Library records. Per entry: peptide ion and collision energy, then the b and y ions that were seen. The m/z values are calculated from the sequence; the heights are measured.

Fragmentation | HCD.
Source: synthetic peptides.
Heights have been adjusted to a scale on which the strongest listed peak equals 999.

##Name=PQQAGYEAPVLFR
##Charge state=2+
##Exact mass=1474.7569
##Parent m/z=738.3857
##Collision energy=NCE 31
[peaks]
175.119 190 y1+ / 226.119 999 b2+ / 322.187 70 y2+ / 354.177 450 b3+ / 425.214 170 b4+ /
435.271 60 y3+ / 534.340 20 y4+ / 631.393 340 y5+ / 645.299 50 b6+ / 702.430 410 y6+ /
774.342 30 b7+ / 831.472 310 y7+ / 845.379 30 b8+ / 994.536 170 y8+ / 1051.557 639 y9+ /
1122.594 609 y10+ / 1250.653 559 y11+ / 1378.711 50 y12+
//

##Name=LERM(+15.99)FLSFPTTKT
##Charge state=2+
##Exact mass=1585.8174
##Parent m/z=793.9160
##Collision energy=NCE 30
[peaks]
243.134 21 b2+ / 248.160 617 y2+ / 349.208 276 y3+ / 399.235 85 b3+ / 447.231 64 b7++ /
450.256 42 y4+ / 520.765 85 b8++ / 546.270 42 b4+ / 547.309 723 y5+ / 569.292 64 b9++ /
619.816 21 b10++ / 672.853 85 y11++ / 693.339 64 b5+ / 694.377 149 y6+ / 734.387 106 b12++ /
781.409 106 y7+ / 806.423 234 b6+ / 893.455 276 b7+ / 1040.523 999 b8+ / 1238.624 234 b10+ /
1339.672 255 b11+
//

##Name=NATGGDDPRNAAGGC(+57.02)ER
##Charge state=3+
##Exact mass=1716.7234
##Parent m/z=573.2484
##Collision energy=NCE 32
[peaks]
175.119 10 y1+ / 186.087 50 b2+ / 287.135 20 b3+ / 544.257 999 y10++ / 578.235 20 y5+ /
601.770 20 y11++ / 649.272 10 y6+ / 687.794 30 y13++ / 716.305 190 y14++ / 766.829 210 y15++ /
802.348 10 y16++ / 834.352 10 y8+
//

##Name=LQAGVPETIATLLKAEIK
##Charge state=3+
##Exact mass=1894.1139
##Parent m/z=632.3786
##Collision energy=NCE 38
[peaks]
147.113 280 y1+ / 242.150 999 b2+ / 260.197 380 y2+ / 313.187 160 b3+ / 370.208 110 b4+ /
389.239 80 y3+ / 407.773 10 y7++ / 458.297 10 y8++ / 460.277 320 y4+ / 469.277 110 b5+ /
493.816 50 y9++ / 550.358 30 y10++ / 588.372 330 y5+ / 600.882 110 y11++ / 665.403 40 y12++ /
701.456 380 y6+ / 713.929 679 y13++ / 796.420 30 b8+ / 814.540 230 y7+ / 915.587 519 y8+ /
986.624 729 y9+ / 1099.708 230 y10+ / 1200.756 330 y11+ / 1329.799 120 y12+ / 1426.852 210 y13+
//

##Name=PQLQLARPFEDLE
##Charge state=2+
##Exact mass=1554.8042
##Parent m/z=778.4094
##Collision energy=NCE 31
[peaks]
148.060 90 y1+ / 226.119 999 b2+ / 261.145 80 y2+ / 339.203 310 b3+ / 404.245 20 b7++ /
467.261 150 b4+ / 505.214 10 y4+ / 526.306 30 b9++ / 580.345 80 b5+ / 590.827 80 b10++ /
648.341 549 b11++ / 651.382 40 b6+ / 704.883 140 b12++ / 749.335 130 y6+ / 807.484 250 b7+ /
905.436 130 y7+ / 976.473 290 y8+ / 1051.605 30 b9+ / 1089.557 260 y9+ / 1180.647 50 b10+ /
1217.616 310 y10+ / 1295.674 130 b11+ / 1330.700 529 y11+ / 1408.758 20 b12+ / 1458.759 60 y12+
//

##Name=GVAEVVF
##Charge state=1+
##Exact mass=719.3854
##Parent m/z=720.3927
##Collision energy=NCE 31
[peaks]
157.097 180 b2+ / 166.086 160 y1+ / 228.134 450 b3+ / 265.155 160 y2+ / 357.177 999 b4+ /
456.245 609 b5+ / 555.314 110 b6+
//

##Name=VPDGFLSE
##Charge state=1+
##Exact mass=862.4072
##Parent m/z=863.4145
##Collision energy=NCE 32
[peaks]
148.060 40 y1+ / 197.128 230 b2+ / 235.092 200 y2+ / 312.155 220 b3+ / 348.177 120 y3+ /
369.177 480 b4+ / 516.245 969 b5+ / 629.329 709 b6+ / 716.361 170 b7+ / 764.346 999 y7+
//

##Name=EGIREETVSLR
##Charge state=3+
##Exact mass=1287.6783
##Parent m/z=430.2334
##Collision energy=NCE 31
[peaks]
175.119 250 y1+ / 188.121 20 y3++ / 237.655 10 y4++ / 288.203 100 y2+ / 375.235 999 y3+ /
474.303 370 y4+ / 495.272 70 y8++ / 551.814 50 y9++ / 575.351 210 y5+ / 580.325 130 y10++ /
704.394 20 y6+ / 714.342 40 b6+ / 815.389 40 b7+ / 833.436 20 y7+
//

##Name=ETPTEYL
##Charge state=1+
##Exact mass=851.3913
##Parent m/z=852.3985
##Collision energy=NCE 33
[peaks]
132.102 130 y1+ / 231.098 180 b2+ / 295.165 190 y2+ / 328.150 999 b3+ / 525.255 60 y4+ /
622.308 709 y5+
//

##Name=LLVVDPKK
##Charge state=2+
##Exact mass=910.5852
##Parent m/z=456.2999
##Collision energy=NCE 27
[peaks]
147.113 20 y1+ / 227.175 500 b2+ / 326.244 80 b3+ / 343.216 90 y6++ / 372.261 400 y3+ /
399.758 80 y7++ / 487.287 90 y4+ / 540.339 20 b5+ / 586.356 310 y5+ / 685.424 999 y6+ /
798.508 160 y7+
//

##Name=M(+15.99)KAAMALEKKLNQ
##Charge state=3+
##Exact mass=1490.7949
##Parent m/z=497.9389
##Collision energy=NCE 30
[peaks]
147.076 999 y1+ / 261.119 114 y2+ / 275.130 23 b5++ / 276.138 159 b2+ / 310.648 68 b6++ /
315.700 68 y5++ / 347.175 114 b3+ / 367.190 45 b7++ / 380.222 45 y6++ / 418.212 114 b4+ /
436.764 182 y7++ / 472.282 114 y8++ / 502.298 136 y4+ / 537.802 114 y9++ / 549.252 182 b5+ /
559.807 45 b10++ / 573.321 250 y10++ / 608.840 726 y11++ / 616.349 204 b11++ / 620.289 477 b6+ /
630.393 272 y5+ / 672.887 136 y12++ / 673.370 409 b12++ / 733.374 91 b7+ / 759.436 295 y6+ /
862.416 45 b8+ / 872.520 114 y7+ / 943.557 68 y8+
//

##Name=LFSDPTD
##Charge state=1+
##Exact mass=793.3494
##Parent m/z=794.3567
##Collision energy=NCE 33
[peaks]
235.092 60 y2+ / 261.160 170 b2+ / 332.145 999 y3+ / 348.192 30 b3+ / 447.172 140 y4+ /
463.219 110 b4+ / 534.204 50 y5+ / 661.319 50 b6+
//

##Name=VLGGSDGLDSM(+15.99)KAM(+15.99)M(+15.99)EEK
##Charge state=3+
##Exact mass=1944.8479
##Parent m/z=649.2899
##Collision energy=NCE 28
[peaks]
147.113 30 y1+ / 213.160 220 b2+ / 270.181 20 b3+ / 276.155 30 y2+ / 552.233 10 y4+ /
566.738 10 y9++ / 624.251 20 y10++ / 699.269 10 y5+ / 709.304 100 y12++ / 766.818 40 y13++ /
770.306 30 y6+ / 771.336 20 b15++ / 810.333 40 y14++ / 835.857 509 b16++ / 838.844 70 y15++ /
867.355 999 y16++ / 898.401 20 y7+ / 923.897 170 y17++ / 1132.468 20 y9+ / 1247.495 20 y10+
//